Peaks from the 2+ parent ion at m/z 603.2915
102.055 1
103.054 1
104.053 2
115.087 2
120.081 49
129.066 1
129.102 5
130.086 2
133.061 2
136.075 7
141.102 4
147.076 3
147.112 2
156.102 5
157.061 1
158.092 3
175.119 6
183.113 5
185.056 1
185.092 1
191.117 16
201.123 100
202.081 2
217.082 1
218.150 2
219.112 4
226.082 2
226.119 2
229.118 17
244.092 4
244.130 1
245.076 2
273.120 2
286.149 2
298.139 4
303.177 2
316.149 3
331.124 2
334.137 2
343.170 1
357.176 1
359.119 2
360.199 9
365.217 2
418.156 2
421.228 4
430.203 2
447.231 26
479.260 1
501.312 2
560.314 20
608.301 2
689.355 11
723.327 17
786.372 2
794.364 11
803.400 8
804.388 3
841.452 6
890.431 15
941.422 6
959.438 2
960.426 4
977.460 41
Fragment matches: imm E (102.06); internal GA (129.07); y1-NH3 (158.09); y1 (175.12); a2 (201.12); internal SN (202.08); internal NE-H2O (226.08); b2 (229.12); internal NE (244.09); internal SGGA (273.12); y3-NH3 (286.15); b3-H2O (298.14); y3 (303.18); b3 (316.15); internal SNE (331.12); y4-NH3 (343.17); internal NEL (357.18); y4 (360.20); internal SSNE (418.16); y5-NH3 (430.20); y5 (447.23); y6 (560.31); y7 (689.36); y8-NH3 (786.37); y8 (803.40); y9 (890.43); b10 (960.43); y10 (977.46)
Call: DISSNELSGGAR
Confidence: 99%
Calculated mass: 1204.5684 Da
Precursor mass error: +0.0 ppm

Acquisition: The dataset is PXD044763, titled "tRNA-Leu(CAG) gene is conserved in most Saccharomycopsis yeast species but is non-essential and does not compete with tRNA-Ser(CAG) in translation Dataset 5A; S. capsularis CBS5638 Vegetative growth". The sample analysed here came from Saccharomycopsis capsularis. Sample conditions: strain: CBS5638; material: cells; time: 3 days (vegetative growth); medium: YPD agar. Protein digestion was performed with trypsin. MS used: Q Exactive. Fragment m/z values are singly charged equivalents where a charge could be assigned, and as recorded otherwise.